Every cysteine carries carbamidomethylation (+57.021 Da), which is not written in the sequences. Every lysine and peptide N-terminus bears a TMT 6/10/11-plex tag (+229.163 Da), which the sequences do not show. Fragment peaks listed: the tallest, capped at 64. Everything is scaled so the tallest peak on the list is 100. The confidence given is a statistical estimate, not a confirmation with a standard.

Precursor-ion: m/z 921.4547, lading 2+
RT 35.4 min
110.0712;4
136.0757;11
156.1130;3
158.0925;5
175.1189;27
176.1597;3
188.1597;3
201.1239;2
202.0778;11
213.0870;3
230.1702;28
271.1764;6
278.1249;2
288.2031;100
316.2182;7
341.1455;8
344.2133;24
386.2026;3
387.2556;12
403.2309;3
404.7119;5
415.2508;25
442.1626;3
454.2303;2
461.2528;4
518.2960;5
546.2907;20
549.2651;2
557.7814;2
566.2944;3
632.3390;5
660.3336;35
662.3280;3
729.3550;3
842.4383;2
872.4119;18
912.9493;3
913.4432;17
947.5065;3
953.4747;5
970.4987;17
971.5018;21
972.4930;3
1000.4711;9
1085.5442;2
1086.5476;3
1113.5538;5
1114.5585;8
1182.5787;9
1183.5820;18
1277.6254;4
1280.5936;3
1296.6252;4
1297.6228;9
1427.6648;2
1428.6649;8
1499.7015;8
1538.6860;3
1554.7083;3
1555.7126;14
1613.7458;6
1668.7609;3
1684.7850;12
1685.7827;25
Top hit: NAMNPDQLYYDLR
Confidence: confident
Modifications: only the fixed ones
Molecular formula: C78[13C]4H125N20[15N]O25S
Calculated monoisotopic mass: 1840.8981 Da
Observed mass: 1840.895 Da
Order taken from the database: P5-D6
Fragment ions: 175.1189 [y1]; 288.2031 [y2]; 403.2309 [y3]; 566.2944 [y4]; 729.3550 [y5]; 842.4383 [y6]; 970.4987 [y7]; 1182.5787 [y9]; 1296.6252 [y10]; 1427.6648 [y11]; 344.2133 [b1]; 415.2508 [b2]; 546.2907 [b3]; 660.3336 [b4]; 872.4119 [b6]; 1000.4711 [b7]; 1113.5538 [b8]; 1554.7083 [b11]; 158.0925 [y1-NH3]; 271.1764 [y2-NH3]; 386.2026 [y3-NH3]; 549.2651 [y4-NH3]; 953.4747 [y7-NH3]; 316.2182 [a1]; 387.2556 [a2]; 518.2960 [a3]; 632.3390 [a4]; 912.9493 [precursor-NH3²⁺]; 213.0870 [internal PD]; 341.1455 [internal PDQ]; 442.1626 [internal YYD]; 454.2303 [internal PDQL]; 136.0757 [imm(Y)]; 230.1702 [whole tag]; 971.5018 [y7 13C]

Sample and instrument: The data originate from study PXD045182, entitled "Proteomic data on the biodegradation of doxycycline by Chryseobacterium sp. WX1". Taxon: Chryseobacterium sp. P567. Conditions of this sample: strain: WX1; material: cells; time: 24 h; medium: doxycycline degradation medium. The proteins were cleaved with trypsin. Instrument: Orbitrap Exploris 480 (fragmentation by HCD).